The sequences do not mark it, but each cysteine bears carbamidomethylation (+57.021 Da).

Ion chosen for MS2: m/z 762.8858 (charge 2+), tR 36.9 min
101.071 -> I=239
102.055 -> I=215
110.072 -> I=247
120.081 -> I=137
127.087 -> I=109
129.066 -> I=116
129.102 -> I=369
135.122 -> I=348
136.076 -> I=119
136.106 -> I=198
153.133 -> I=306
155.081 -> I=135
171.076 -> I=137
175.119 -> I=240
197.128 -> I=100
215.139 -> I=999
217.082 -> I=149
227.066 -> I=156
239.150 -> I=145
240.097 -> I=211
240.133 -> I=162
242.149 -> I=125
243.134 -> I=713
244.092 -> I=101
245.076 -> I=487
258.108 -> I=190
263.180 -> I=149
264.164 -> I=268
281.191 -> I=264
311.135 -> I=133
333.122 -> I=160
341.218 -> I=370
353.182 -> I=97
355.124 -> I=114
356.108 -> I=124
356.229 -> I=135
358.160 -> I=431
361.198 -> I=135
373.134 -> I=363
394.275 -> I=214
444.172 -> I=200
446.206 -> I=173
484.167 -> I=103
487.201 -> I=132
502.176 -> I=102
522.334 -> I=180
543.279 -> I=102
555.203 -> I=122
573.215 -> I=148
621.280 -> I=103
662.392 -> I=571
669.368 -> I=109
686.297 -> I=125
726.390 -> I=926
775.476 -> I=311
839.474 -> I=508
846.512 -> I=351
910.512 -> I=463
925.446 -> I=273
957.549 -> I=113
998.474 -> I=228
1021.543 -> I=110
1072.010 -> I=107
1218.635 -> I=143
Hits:
1. IEDEQALGM[Oxidation]QLQK[Label:13C(6)]: 0.99
Modifications: oxidation on M9 and a heavy SILAC label on K13 | Molecular formula: C57[13C]6H107N17O24S | Calculated mass: 1523.7597 Da | Precursor error: -1.7 ppm | Share of listed intensity explained: 63% | Bond coverage: 11 of 12 | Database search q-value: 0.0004 | Neutral mass: 1523.757 Da
Fragment annotation: a2 215.139, y6 726.390, b2 243.134, y6-CH4SO 662.392, y7 839.474, y8 910.512, b3 358.160, int DEQ 373.134, y8-CH4SO 846.512, y1-H2O 135.122, y7-CH4SO 775.476, y1 153.133, y2-NH3 264.164, y2 281.191, immonium Q 101.071, immonium E 102.055, y3 394.275, int DEQA 444.172, y1-NH3 136.106, y4 522.334, int LGM[Oxidation]Q 446.206, int GM[Oxidation]Q 333.122, y2-H2O 263.180, y11-CH4SO 1218.635, b4 487.201, int ALG 242.149, b6 686.297, int DEQ-H2O 355.124, y9-NH3 1021.543, y5 669.368, int EDEQ 502.176

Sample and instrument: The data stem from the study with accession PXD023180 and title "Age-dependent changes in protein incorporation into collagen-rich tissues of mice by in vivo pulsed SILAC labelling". Biological source: Mus musculus. Sample conditions: treatment: pulsed SILAC heavy lysine diet. The enzyme used for digestion was trypsin. Ion dissociation was performed by HCD.